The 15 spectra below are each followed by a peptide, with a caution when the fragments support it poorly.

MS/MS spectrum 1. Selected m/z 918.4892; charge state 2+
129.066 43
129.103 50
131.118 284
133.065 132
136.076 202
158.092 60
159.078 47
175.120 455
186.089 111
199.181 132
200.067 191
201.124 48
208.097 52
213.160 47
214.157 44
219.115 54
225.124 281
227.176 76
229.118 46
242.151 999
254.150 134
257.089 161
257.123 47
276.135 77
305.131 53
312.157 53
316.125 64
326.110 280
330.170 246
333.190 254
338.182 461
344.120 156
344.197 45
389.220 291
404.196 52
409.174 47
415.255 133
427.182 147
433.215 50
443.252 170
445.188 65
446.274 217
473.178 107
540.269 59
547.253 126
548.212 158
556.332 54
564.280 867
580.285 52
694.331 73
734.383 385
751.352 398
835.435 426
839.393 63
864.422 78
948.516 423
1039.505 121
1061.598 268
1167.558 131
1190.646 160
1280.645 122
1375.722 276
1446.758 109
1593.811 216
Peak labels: 175.120: y1 +R, 338.182: y2 +Y, 839.393: y7, 1039.505: y9 +SI, 1167.558: y11 +GA, 1280.645: y12 +I, 330.170: b3 +LTD, 443.252: b4 +L, 556.332: b5 +I, 158.092: y1-NH3, 547.253: y10-NH3++, 1375.722: y13-H2O, 312.157: b3-H2O, 415.255: a4, 136.076: immonium Y
Candidate: LTDLIIGASIGSEDLYR (prob. 95%)
Bonds covered: 8 of 16
Source protein: Glucan 1,3-beta-glucosidase (SMACR_08936, A0A8S8ZNZ9)
Precursor neutral mass: 1834.964 Da
Looks chimeric with: IQFAGQELLTGLPEYR (2+), giving 242.151: b2, 389.220: b3, 564.280: y4, 734.383: y6, 835.435: y7, 948.516: y8, 1061.598: y9, 1190.646: y10, 1446.758: y13

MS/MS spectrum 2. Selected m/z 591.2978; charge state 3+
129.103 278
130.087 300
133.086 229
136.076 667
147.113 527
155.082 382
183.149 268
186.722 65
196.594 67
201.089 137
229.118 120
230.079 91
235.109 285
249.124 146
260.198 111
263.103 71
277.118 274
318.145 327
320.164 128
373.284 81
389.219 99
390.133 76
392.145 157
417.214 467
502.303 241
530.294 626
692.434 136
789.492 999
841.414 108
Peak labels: 147.113: y1 +K, 260.198: y2 +I, 373.284: y3 +L, 692.434: y6 +GYV, 789.492: y7 +P, 229.118: b2 +ID, 129.103: y1-H2O, 130.087: y1-NH3, 318.145: internal-PGY, 320.164: internal-GYV, 392.145: internal-DFE, 417.214: internal-PGYV, 136.076: immonium Y
Candidate: IDFEYDAEPGYVLIK (prob. 90%)
Bonds covered: 6 of 14
Source protein: Uncharacterized protein (SMACR_00479, A0A8S8ZZG3)
Precursor neutral mass: 1770.872 Da

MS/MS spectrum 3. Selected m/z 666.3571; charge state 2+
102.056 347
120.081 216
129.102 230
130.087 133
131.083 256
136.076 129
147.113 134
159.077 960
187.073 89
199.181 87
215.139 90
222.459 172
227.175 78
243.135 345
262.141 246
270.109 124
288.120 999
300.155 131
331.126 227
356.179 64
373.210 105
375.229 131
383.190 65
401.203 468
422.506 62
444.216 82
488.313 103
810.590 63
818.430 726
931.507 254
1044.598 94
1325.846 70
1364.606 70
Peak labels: 147.113: y1 +K, 262.141: y2 +D, 375.229: y3 +I, 488.313: y4 +L, 818.430: y7 +SQD, 931.507: y8 +I, 1044.598: y9 +L, 159.077: b2 +TG, 288.120: b3 +E, 401.203: b4 +L, 129.102: y1-H2O, 130.087: y1-NH3, 270.109: b3-H2O, 383.190: b4-H2O, 131.083: a2, 373.210: a4, 187.073: internal-GE, 199.181: internal-LI-CO, 215.139: internal-EL-CO, 227.175: internal-LI, 243.135: internal-EL, 300.155: internal-GEL, 331.126: internal-SQD, 102.056: immonium E
Candidate: TGELISQDLIDK (prob. 99%)
Bonds covered: 8 of 11
Source protein: Cytochrome b5 heme-binding domain-containing protein (SMACR_05553, A0A8S9A050)
Precursor neutral mass: 1330.700 Da

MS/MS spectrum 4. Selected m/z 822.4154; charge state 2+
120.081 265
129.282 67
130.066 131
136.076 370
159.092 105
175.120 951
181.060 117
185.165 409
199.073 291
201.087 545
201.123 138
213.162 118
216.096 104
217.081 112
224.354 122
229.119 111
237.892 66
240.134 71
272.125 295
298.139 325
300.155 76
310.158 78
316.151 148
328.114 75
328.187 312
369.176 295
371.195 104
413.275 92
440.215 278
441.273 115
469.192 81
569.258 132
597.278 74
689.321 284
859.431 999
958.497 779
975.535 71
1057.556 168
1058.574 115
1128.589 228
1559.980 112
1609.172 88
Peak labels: 175.120: y1 +R, 689.321: y6, 859.431: y8 +GL, 958.497: y9 +V, 1057.556: y10 +V, 1128.589: y11 +A, 217.081: b2 +ES, 316.151: b3 +V, 199.073: b2-H2O, 298.139: b3-H2O, 369.176: b4-H2O, 569.258: b6-H2O, 201.087: internal-AE, 272.125: internal-AEA, 300.155: internal-VAE, 371.195: internal-VAEA
Candidate: ESVAEAVVGLAEQADR (prob. 99%)
Bonds covered: 8 of 15
Source protein: EDC4-like protein pdc1 beta-propeller domain-containing protein (SMACR_04128, A0A8S8ZG54)
Precursor neutral mass: 1642.816 Da

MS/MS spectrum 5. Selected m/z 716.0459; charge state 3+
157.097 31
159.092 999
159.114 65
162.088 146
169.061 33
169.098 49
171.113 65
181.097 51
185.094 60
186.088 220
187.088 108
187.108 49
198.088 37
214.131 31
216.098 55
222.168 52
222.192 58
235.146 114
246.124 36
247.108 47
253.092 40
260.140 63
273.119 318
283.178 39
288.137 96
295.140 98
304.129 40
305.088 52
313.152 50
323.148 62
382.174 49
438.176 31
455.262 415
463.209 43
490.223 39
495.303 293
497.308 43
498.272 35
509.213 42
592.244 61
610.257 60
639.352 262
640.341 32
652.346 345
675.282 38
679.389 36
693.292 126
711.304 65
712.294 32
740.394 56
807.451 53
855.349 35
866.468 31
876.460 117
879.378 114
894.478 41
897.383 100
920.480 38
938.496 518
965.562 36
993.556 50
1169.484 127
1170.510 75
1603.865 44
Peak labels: 455.262: y5, 639.352: y7 +PS, 740.394: y8 +T, 938.496: y10 +PT, 214.131: b2 +GR, 495.303: b5 +LPA, 679.389: b7 +PS, 807.451: b8 +Q, 894.478: b9 +S, 993.556: b10 +V, 187.108: y2-NH3, 283.178: y3-H2O, 920.480: y10-H2O, 876.460: b9-H2O, 295.140: internal-PSQ-H2O, 313.152: internal-PSQ
Candidate: GRLPAPSQSVSQPTTPSPGPGK (prob. 90%)
Bonds covered: 10 of 21
Source protein: non-specific serine/threonine protein kinase (SMACR_05373, A0A8S8ZJI9)
Precursor neutral mass: 2145.116 Da

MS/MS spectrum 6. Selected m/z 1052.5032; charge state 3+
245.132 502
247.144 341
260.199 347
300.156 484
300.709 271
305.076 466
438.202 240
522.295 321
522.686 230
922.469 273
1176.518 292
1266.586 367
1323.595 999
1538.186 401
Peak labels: 260.199: y2 +LK, 522.295: y4 +DF, 922.469: y8, 1266.586: y12, 1323.595: y13 +G, 247.144: b2 +VF, 245.132: internal-IM, 300.156: internal-IGE
Candidate: VFLEDGETDGIIMIGEIGGSAEEEAADFLK (prob. 60%)
Precursor neutral mass: 3154.488 Da

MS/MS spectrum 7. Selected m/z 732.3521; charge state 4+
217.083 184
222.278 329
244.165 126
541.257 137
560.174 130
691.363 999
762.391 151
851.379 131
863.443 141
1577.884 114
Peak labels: 691.363: y7, 762.391: y8 +A, 863.443: y9 +T, 851.379: b8-H2O, 217.083: internal-SE
Candidate: EGDDKPQVFENIVSESTSTTAPTSSATK (prob. 60%)
Precursor neutral mass: 2925.379 Da

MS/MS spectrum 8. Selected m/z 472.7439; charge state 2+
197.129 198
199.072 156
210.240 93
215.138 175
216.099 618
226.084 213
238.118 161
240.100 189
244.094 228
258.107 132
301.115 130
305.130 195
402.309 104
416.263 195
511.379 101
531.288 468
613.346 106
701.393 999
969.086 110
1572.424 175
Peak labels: 416.263: y3 +IQR, 531.288: y4 +D, 701.393: y6 +GI, 244.094: b2 +NE, 301.115: b3 +G, 226.084: b2-H2O, 216.099: a2
Candidate: NEGIDIQR (prob. 98%)
Bonds covered: 4 of 7
Source protein: Uncharacterized protein (SMACR_07220, A0A8S8ZTA7)
Precursor neutral mass: 943.473 Da

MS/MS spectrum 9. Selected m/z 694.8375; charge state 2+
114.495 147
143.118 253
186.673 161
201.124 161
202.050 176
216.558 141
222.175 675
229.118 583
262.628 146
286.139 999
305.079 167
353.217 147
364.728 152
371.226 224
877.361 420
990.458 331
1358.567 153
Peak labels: 877.361: y7, 990.458: y8 +L, 229.118: b2 +LD, 286.139: b3 +G, 201.124: a2, 371.226: internal-GILS
Candidate: LDGILSDEENQR (prob. 90%)
Bonds covered: 4 of 11
Source protein: N-acetyltransferase domain-containing protein (SMACR_04641, A0A8S8ZBM8)
Precursor neutral mass: 1387.660 Da

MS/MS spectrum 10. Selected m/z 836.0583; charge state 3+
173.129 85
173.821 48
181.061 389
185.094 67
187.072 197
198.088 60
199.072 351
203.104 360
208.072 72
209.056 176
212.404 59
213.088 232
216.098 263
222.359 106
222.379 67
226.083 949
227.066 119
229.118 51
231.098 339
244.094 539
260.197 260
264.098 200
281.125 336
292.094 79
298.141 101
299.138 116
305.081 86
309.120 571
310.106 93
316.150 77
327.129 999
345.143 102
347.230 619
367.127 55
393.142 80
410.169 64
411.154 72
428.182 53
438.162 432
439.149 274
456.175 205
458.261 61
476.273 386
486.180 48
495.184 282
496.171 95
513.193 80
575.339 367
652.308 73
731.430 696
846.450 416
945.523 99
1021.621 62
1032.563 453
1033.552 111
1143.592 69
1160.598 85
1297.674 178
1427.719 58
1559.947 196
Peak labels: 260.197: y2 +LK, 347.230: y3 +S, 476.273: y4 +E, 575.339: y5 +V, 731.430: y7 +GV, 846.450: y8 +D, 945.523: y9 +V, 1032.563: y10 +S, 1297.674: y12 +HQ, 244.094: b2 +EN, 345.143: b3 +T, 458.261: y4-H2O, 1143.592: y11-NH3, 226.083: b2-H2O, 227.066: b2-NH3, 327.129: b3-H2O, 456.175: b4-H2O, 513.193: b5-H2O, 216.098: a2, 187.072: internal-EG, 203.104: internal-TE-CO, 213.088: internal-TE-H2O, 229.118: internal-VE, 231.098: internal-TE, 298.141: internal-VES-H2O, 316.150: internal-VES
Candidate: ENTEGEYSGLEHQSVDGVVESLK (prob. 99%)
Bonds covered: 11 of 22
Source protein: Isocitrate dehydrogenase [NAD] subunit 1, mitochondrial (SMACR_01458, A0A8S8ZN47)
Precursor neutral mass: 2505.153 Da

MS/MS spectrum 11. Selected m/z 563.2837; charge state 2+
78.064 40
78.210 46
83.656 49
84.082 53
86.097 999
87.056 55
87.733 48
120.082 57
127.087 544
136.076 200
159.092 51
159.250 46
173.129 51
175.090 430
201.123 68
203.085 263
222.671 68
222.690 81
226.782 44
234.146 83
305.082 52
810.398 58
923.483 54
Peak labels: 234.146: y2 +SK, 810.398: y7, 923.483: y8 +I, 203.085: b2 +AM, 175.090: a2, 173.129: internal-IS-CO, 201.123: internal-IS, 84.082: immonium K-NH3, 86.097: immonium L/I, 87.056: immonium N, 120.082: immonium F
Candidate: AMISNFDISK (prob. 90%)
Bonds covered: 3 of 9
Source protein: NAD-specific glutamate dehydrogenase (SMACR_01896, A0A8S8ZTD9)
Precursor neutral mass: 1124.553 Da

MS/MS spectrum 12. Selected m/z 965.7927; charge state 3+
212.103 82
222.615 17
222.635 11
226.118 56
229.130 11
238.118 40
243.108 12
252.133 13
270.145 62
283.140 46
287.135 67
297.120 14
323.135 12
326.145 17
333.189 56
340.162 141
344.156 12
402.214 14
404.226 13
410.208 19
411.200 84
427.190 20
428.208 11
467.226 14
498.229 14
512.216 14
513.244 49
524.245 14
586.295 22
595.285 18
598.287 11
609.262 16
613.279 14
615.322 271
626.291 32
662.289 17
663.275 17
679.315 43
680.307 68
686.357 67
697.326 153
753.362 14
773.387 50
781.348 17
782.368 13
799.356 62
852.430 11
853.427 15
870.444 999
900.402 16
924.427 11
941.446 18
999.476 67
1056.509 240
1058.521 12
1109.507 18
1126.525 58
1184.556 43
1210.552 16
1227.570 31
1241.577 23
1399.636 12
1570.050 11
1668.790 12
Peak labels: 333.189: y3 +GTR, 404.226: y4 +A, 615.322: y6 +PN, 686.357: y7 +A, 773.387: y8 +S, 870.444: y9 +P, 999.476: y10 +E, 1056.509: y11 +G, 1184.556: y13 +GA, 1241.577: y14 +G, 1399.636: y16 +GT, 1668.790: y19 +PAT, 287.135: b3 +TGQ, 498.229: b5 +PN, 626.291: b6 +Q, 697.326: b7 +A, 1126.525: b11, 1227.570: b12 +T, 598.287: y6-NH3, 852.430: y9-H2O, 853.427: y9-NH3, 609.262: b6-NH3, 679.315: b7-H2O, 680.307: b7-NH3, 1109.507: b11-NH3, 1210.552: b12-NH3, 212.103: internal-PN, 226.118: internal-QP, 243.108: internal-NQ, 252.133: internal-TPA-H2O, 270.145: internal-TPA, 283.140: internal-GQP, 340.162: internal-QPN, 344.156: internal-NAGT, 411.200: internal-PNQA, 467.226: internal-PSAPN
Candidate: TGQPNQAPQGFTPATGTGGAGEPSAPNAGTR (prob. 99%)
Bonds covered: 17 of 30
Source protein: Uncharacterized protein (SMACR_02899, A0A8S8ZM51)
Precursor neutral mass: 2894.356 Da

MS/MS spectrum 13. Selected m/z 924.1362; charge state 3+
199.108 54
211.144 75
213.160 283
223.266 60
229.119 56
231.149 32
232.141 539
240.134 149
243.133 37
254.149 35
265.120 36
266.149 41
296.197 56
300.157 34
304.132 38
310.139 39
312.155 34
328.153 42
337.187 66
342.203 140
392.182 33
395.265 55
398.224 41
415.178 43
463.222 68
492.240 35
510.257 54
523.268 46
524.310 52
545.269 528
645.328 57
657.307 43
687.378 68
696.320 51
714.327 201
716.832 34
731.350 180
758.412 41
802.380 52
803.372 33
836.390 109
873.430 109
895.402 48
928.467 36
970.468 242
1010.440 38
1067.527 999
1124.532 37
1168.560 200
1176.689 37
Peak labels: 232.141: y2 +GR, 545.269: y5 +PTD, 731.350: y6 +W, 802.380: y7 +A, 873.430: y8 +A, 970.468: y9 +P, 1067.527: y10 +P, 213.160: b2 +IV, 342.203: b3 +E, 714.327: y6-NH3, 645.328: b6-H2O, 758.412: b7-H2O, 199.108: internal-PT, 211.144: internal-LP, 229.119: internal-VE, 240.134: internal-PAA, 243.133: internal-LE, 266.149: internal-PPA, 300.157: internal-LEG, 310.139: internal-PTE-H2O, 328.153: internal-PTE, 337.187: internal-PPAA, 392.182: internal-VEY, 463.222: internal-VEYA, 523.268: internal-PPAAW, 657.307: internal-PTESLE
Candidate: IVEYASLPTESLEGITPPAAWPTDGR (prob. 90%)
Bonds covered: 9 of 25
Source protein: Uncharacterized protein (SMACR_01630, A0A8S8ZWR4)
Precursor neutral mass: 2769.387 Da

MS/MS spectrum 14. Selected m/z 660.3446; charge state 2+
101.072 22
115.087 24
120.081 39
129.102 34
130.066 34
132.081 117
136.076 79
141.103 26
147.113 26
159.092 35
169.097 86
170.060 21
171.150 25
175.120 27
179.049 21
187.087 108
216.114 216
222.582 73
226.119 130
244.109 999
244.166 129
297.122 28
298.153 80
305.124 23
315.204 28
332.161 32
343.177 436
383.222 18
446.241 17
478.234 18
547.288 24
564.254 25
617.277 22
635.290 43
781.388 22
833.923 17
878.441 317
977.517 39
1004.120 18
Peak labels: 147.113: y1 +K, 244.166: y2 +P, 315.204: y3 +A, 446.241: y4 +M, 547.288: y5 +T, 781.388: y7 +AY, 878.441: y8 +P, 977.517: y9 +V, 244.109: b2 +GW, 343.177: b3 +V, 129.102: y1-H2O, 216.114: a2, 141.103: internal-PA-CO, 169.097: internal-PA, 332.161: internal-PAY, 635.290: internal-PAYTMA, 136.076: immonium Y, 159.092: immonium W
Candidate: GWVVPAYTMAPK (prob. 99%)
Bonds covered: 9 of 11
Source protein: Glutamate decarboxylase (SMACR_12755, A0A8S8ZNC3)
Precursor neutral mass: 1318.675 Da

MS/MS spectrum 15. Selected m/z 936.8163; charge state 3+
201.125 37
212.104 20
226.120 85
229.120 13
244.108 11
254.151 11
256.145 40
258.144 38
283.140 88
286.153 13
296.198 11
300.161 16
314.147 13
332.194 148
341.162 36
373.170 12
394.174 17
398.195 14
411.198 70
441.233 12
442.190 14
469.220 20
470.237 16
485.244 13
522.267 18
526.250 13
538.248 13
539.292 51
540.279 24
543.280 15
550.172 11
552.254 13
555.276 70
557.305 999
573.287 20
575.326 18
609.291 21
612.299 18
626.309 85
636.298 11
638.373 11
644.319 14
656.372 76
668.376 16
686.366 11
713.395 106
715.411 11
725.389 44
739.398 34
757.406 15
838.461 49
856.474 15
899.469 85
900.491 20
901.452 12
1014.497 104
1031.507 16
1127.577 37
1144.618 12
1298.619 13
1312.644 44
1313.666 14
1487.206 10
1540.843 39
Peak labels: 332.194: y3 +GQK, 557.305: y5 +PQ, 656.372: y6 +V, 713.395: y7 +G, 899.469: y8 +W, 1014.497: y9 +D, 1127.577: y10 +L, 1312.644: y13 +GGA, 201.125: b2 +LS, 573.287: b6, 686.366: b7 +L, 757.406: b8 +A, 856.474: b9 +V, 258.144: y2-NH3, 540.279: y5-NH3, 296.198: b3-H2O, 555.276: b6-H2O, 739.398: b8-H2O, 838.461: b9-H2O, 226.120: internal-PQ, 229.120: internal-DL, 244.108: internal-WG, 254.151: internal-GVP, 283.140: internal-PQG, 314.147: internal-QGQ, 341.162: internal-GPW, 373.170: internal-LGSD, 411.198: internal-PQGQ, 469.220: internal-PWGAG
Candidate: LSLGSDLAVTAGPWGAGGALDWGVPQGQK (prob. 90%)
Bonds covered: 13 of 28
Source protein: Ysc84 actin-binding domain-containing protein (SMACR_08560, A0A8S9A4L9)
Precursor neutral mass: 2807.427 Da

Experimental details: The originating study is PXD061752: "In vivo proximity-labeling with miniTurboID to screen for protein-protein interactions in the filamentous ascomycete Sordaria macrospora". Sample organism: Sordaria macrospora. Mycelium grown 3 days in BMM, biotin pulse; lysis, Strep-Tactin affinity capture of biotinylated proteins, SDS-PAGE, in-gel trypsin digestion, C18 StageTips; nanoLC C18 on Q Exactive HF, data-dependent top10 HCD; MaxQuant LFQ. Cleaved with trypsin. The instrument in this experiment was Q Exactive HF. Fragment m/z values are singly charged equivalents where a charge could be assigned, and as recorded otherwise.